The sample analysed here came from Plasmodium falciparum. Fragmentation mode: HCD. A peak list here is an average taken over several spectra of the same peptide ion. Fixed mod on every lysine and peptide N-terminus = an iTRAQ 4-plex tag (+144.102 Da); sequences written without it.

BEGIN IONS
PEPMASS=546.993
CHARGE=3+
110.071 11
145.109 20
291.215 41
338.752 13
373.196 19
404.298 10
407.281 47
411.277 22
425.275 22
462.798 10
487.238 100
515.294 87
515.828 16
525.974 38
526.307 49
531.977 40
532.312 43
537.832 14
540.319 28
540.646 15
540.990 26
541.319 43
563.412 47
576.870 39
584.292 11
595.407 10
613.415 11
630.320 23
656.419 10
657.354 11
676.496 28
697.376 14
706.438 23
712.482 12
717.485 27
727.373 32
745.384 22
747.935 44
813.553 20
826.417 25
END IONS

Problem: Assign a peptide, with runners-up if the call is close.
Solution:
1. GGNNPLEHLKK (0.99)

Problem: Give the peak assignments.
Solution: 291.215 (y1), 563.412 (y2), 676.496 (y3), 338.752 (y3^2), 813.553 (y4), 407.281 (y4^2), 576.870 (y7^2), 373.196 (b3), 487.238 (b4), 584.292 (b5), 697.376 (b6), 826.417 (b7), 462.798 (y5-H2O^2), 540.990 (precursor-H2O^3), 541.319 (precursor-NH3^3), 110.071 (imm. H), 145.109 (tag ion)

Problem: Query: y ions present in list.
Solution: y1, y2, y3, y4 and y7.

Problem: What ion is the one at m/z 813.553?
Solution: What appears at m/z 813.553 is y4, namely the last 4 residues (HLKK), charge 1+.

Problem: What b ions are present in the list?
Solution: b3, b4, b5, b6 and b7.